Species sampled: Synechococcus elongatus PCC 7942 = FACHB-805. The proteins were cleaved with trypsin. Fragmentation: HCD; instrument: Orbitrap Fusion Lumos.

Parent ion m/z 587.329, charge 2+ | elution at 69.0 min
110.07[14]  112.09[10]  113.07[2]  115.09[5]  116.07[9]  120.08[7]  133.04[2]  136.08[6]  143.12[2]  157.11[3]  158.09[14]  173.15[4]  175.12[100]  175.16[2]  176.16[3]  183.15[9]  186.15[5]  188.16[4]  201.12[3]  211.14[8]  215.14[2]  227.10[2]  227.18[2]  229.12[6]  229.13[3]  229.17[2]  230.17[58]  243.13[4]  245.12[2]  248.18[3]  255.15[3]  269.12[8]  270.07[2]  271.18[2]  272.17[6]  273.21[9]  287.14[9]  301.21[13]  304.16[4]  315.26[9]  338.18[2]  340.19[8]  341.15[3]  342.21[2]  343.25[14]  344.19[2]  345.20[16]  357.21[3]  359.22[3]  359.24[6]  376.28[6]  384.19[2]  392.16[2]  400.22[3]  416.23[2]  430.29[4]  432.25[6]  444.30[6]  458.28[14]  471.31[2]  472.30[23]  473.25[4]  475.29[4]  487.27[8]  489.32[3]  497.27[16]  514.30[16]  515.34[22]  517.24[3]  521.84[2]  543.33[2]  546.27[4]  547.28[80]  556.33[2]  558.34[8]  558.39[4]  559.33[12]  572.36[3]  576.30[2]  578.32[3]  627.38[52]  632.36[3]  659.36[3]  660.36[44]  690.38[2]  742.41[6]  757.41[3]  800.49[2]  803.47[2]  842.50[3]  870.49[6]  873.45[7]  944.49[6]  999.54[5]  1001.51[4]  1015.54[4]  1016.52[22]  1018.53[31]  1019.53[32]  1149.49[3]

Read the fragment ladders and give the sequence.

The precursor is at m/z 587.329, its charge is 2+, and its neutral mass is 1172.643 Da.

Reading the y ions from the C-terminus, with water plus a proton (19.018) as the start:
y1 175.12: +156.10 = R
y2 304.16: +129.04 = E
y4 514.30: +210.14 = a gap consistent with L/I + P
y5 627.38: +113.08 = L/I
y6 742.41: +115.03 = D
y7 873.45: +131.04 = M
From the last y ion to the whole peptide (MH+): 300.20 = A with the terminal +229.16

Reading the b ions from the N-terminus, with a proton (1.007) as the start:
b1 301.21: +300.20 = A with the terminal +229.16
b2 432.25: +131.04 = M
b3 547.28: +115.03 = D
b4 660.36: +113.08 = L/I
b5 757.41: +97.05 = P
b6 870.49: +113.08 = L/I
b7 999.54: +129.05 = E
Delta mass, final b ion to full peptide (MH+ minus water): 156.10 = R

The spectrum matches [TMT6plex]-AMDIPLER, whose calculated mass is 1172.643 Da. The steps do not tell L from I, so the letters chosen there are not shown by the ladders.

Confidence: very high
Fragment ions:
R-NH3 immonium 112.09
y(1)-H2O 157.11
y(1)-NH3 158.09
y(1) 175.12
internal-IP-CO 183.15
internal-DI-CO 201.12
internal-IP 211.14
internal-LE-CO 215.14
internal-DI 229.12
intact tag 230.17
internal-LE 243.13
a(1) 273.21
y(2)-NH3 287.14
b(1) 301.21
y(2) 304.16
internal-PLE 340.19
y(3)-NH3 400.22
b(2) 432.25
y(4)-NH3 497.27
y(4) 514.30
b(3) 547.28
prec-H2O²⁺ 578.32
y(5) 627.38
a(4) 632.36
b(4) 660.36
y(6) 742.41
b(5) 757.41
a(6) 842.50
b(6) 870.49
y(7) 873.45
b(7) 999.54